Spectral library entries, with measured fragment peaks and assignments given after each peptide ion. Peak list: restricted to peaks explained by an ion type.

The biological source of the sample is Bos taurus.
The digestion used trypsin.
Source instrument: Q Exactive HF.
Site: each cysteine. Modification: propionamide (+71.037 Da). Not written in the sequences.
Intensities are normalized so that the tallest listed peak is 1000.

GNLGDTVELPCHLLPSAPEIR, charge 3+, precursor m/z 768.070
172.072:1000 b(2)
173.128:235 int. TV-CO
175.119:424 y(1)
201.123:250 int. TV
229.119:171 int. VE
285.155:160 b(3)
286.139:186 int. LGD
288.202:273 y(2)
325.151:217 b(4)-NH3
514.293:228 y(4)
566.823:161 y(10)++
635.328:376 int. PCHLL
702.372:788 y(12)++
758.906:365 y(13)++
814.432:177 y(14)-H2O++
823.432:208 y(14)++
872.962:177 y(15)++
882.503:733 y(8)
923.490:338 y(16)++
980.993:218 y(17)++
995.583:337 y(9)
1009.514:621 y(18)++
1132.643:188 y(10)
1403.732:467 y(12)
Match probability: 99%

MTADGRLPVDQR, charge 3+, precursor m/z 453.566
101.071:187 immonium Q
104.053:578 immonium M
112.087:81 immonium R-NH3
175.119:246 y(1)
205.101:289 a(2)
233.094:98 b(2)
303.177:1000 y(2)
400.197:366 y(3)-H2O
470.769:521 y(8)++
499.265:286 y(4)-H2O
528.281:209 y(9)++
563.802:558 y(10)++
614.325:803 y(5)
Match probability: 99%

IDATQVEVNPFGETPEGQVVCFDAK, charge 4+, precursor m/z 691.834
199.108:142 int. TP
201.123:218 a(2)
218.150:263 y(2)
227.102:331 int. PE
229.119:241 b(2)
284.124:140 int. PEG
301.151:201 int. ATQ
412.183:225 int. PEGQ
431.195:151 int. PFGE
480.244:211 y(4)
511.251:146 b(5)-H2O
532.243:136 int. PFGET
628.330:201 b(6)
632.310:360 y(11)++
654.293:751 y(5)
753.359:1000 y(6)
757.367:165 b(7)
852.427:437 y(7)
856.431:153 b(8)
970.479:192 b(9)
1037.500:230 y(9)
1263.603:143 y(11)
1264.597:156 y(11) 13C
Match probability: 99%